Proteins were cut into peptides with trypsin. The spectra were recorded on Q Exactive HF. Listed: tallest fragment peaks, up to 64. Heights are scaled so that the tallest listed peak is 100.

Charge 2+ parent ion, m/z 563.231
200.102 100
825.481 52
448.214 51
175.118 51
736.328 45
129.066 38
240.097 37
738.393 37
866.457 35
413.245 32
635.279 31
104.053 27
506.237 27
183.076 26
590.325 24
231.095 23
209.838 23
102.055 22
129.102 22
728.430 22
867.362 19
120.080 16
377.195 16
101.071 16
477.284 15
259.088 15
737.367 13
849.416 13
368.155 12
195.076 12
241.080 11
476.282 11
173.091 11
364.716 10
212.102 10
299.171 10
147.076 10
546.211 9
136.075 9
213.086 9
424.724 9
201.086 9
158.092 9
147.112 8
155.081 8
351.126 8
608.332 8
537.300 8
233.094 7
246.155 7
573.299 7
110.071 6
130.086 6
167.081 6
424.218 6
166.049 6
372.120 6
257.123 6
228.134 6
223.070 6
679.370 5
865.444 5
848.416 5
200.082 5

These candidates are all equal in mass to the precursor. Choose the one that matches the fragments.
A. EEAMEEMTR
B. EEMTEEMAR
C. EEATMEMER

B
Ion types: b and y; matched: 3 for A, 8 for B and 3 for C.

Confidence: secure, 99%
Matched peaks: 102.055 a1 | 104.053 imm. M | 158.092 y1-NH3 | 175.118 y1 | 231.095 a2 | 241.080 b2-H2O | 246.155 y2 | 259.088 b2 | 372.120 b3-H2O | 377.195 y3 | 506.237 y4 | 635.279 y5 | 736.328 y6 | 867.362 y7